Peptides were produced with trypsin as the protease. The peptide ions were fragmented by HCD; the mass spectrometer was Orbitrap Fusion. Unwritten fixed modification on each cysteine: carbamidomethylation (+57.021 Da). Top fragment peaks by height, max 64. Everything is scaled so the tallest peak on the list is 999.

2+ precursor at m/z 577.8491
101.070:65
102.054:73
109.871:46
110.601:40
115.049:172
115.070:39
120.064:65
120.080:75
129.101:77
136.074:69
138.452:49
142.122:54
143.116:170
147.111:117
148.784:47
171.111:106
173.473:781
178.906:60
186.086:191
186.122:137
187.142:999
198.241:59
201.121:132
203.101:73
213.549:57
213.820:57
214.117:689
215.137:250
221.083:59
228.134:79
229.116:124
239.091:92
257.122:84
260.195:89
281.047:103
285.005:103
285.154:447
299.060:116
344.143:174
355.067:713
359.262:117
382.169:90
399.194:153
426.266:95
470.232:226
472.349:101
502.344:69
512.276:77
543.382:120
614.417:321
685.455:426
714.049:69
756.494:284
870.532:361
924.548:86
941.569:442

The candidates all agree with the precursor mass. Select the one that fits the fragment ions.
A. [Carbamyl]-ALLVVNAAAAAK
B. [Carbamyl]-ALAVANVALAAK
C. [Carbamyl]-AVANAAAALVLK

The answer is C, [Carbamyl]-AVANAAAALVLK.

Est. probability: 0.85
Peak labels: b2 = 214.117, b3 = 285.154, y10 = 941.569, y7 = 685.455, y9 = 870.532, y6 = 614.417, y8 = 756.494, b5 = 470.232, internal AN = 186.086, b1 = 115.049, internal VA-CO = 143.116, b4 = 399.194, a2 = 186.122, y5 = 543.382, y1 = 147.111, y3 = 359.262, internal VA = 171.111, y4 = 472.349, b4-NH3 = 382.169, y2 = 260.195, y10-NH3 = 924.548, internal ANA = 257.122, y1-H2O = 129.101